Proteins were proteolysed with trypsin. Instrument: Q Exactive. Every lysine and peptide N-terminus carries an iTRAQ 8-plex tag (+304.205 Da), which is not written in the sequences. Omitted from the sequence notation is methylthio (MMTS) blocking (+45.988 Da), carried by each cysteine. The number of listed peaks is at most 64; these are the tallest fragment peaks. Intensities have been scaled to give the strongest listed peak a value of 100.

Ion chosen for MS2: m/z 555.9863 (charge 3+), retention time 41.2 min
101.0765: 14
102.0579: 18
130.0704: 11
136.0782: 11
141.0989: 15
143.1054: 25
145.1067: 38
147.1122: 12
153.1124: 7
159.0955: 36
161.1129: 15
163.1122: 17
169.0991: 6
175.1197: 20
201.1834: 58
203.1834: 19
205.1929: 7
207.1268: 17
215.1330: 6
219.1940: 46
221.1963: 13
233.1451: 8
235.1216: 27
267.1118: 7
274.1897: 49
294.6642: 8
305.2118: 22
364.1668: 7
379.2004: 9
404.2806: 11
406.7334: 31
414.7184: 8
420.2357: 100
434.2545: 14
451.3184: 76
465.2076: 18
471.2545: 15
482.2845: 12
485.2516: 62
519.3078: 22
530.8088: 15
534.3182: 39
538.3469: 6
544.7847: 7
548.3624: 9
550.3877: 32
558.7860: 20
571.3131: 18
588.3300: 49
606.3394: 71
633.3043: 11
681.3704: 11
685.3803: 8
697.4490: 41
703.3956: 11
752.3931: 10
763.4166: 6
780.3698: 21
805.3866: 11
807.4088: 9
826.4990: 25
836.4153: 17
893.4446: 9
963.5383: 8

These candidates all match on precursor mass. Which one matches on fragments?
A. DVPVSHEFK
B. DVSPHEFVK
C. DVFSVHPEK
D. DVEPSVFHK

B, sequence DVSPHEFVK. Series b and y, matched ions: 3 for A, 12 for B, 3 for C and 3 for D.

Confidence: 99%
Fragment assignments:
305.21	cleaved tag
420.24	b1+
451.32	y1+
482.28	y5++
485.25	b6++
519.31	b2+
530.81	y6++
550.39	y2+
558.79	b7++
588.33	b3-H2O+
606.34	b3+
685.38	b4-H2O+
697.45	y3+
703.40	b4+
826.50	y4+